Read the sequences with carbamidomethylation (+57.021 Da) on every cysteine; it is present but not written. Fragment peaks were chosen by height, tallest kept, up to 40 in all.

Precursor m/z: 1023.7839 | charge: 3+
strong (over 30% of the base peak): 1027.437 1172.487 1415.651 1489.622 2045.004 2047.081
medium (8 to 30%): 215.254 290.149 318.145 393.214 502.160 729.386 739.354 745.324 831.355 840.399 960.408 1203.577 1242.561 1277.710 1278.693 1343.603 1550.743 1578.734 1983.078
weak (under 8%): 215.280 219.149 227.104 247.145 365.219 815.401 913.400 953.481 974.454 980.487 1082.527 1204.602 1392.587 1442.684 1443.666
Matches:
  CASHGWTLNPECDVVTCELTSNYEVK, 0.90
PTMs: only the fixed ones | Calculated monoisotopic mass: 3068.3314 Da | Matched intensity: 15% | Source protein: Complement factor H (cfh, E2FHP4) | Taxon: Danio rerio | Measured neutral mass: 3068.330 Da | Order taken from the database: C1-L8, P10-V14, S21-K26
Identified fragments:
m/z 1027.437: b9
m/z 840.399: y7
m/z 1343.603: y11
m/z 1242.561: y10
m/z 739.354: y6
m/z 1442.684: y12
m/z 1082.527: y9
m/z 953.481: y8
m/z 913.400: b8

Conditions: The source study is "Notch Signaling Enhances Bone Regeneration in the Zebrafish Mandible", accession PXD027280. Source organism: Danio rerio. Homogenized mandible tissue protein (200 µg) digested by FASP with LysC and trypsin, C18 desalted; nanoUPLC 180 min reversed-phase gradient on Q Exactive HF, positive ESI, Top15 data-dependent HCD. Experimental condition: material: regenerating mandible tissue. The proteins underwent trypsin digestion. Acquired on Q Exactive HF. Fragment m/z values are singly charged equivalents where a charge could be assigned, and as recorded otherwise.